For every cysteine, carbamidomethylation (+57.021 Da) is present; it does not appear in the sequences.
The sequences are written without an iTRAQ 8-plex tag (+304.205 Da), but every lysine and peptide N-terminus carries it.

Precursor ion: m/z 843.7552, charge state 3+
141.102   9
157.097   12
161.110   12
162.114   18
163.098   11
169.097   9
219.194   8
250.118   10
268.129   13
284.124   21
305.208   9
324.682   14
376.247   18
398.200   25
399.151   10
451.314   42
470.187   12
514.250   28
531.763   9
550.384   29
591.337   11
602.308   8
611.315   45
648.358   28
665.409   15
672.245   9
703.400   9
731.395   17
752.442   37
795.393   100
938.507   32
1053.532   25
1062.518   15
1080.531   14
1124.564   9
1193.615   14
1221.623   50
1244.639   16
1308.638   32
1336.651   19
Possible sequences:
1) ASQGM[Oxidation]PSTIDPADGESDVK (0.99)
Chemical formula: C91[13C]14H173N27[15N]2O40S | Precursor mass error: -3.5 ppm | Explained intensity: 81% | Bonds covered: 14 of 18 | Protein match: T-complex protein 1 subunit alpha (PTTT1_LOCUS53439, A0A8J9X7J5) | Species: Phaeodactylum tricornutum | Observed mass: 2528.244 Da | Stretches of unproven order: S2-Q3, P6-T8, G14-E15
Interpreted peaks: 141.10: int. PA-CO, 169.10: int. PA, 284.12: int. DPA, 376.25: b(1), 399.15: int. DPAD, 451.31: y(1), 470.19: int. PADGE, 514.25: int. PSTID, 550.38: y(2), 591.34: b(3), 602.31: y(9)-H2O(2+), 611.32: y(9)(2+), 648.36: b(4), 665.41: y(3), 731.40: b(5)-CH4SO, 752.44: y(4), 795.39: b(5), 938.51: y(6), 1053.53: y(7), 1062.52: b(8)-H2O, 1080.53: b(8), 1124.56: y(8), 1193.62: b(9), 1221.62: y(9), 1244.64: b(10)-CH4SO, 1308.64: b(10), 1336.65: y(10)

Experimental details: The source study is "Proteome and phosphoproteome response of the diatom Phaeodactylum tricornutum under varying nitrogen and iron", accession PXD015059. The sample was sourced from Phaeodactylum tricornutum. Conditions of this sample: material: cells. The protein sample was treated with trypsin for digestion. The mass spectrometer was LTQ Orbitrap Velos.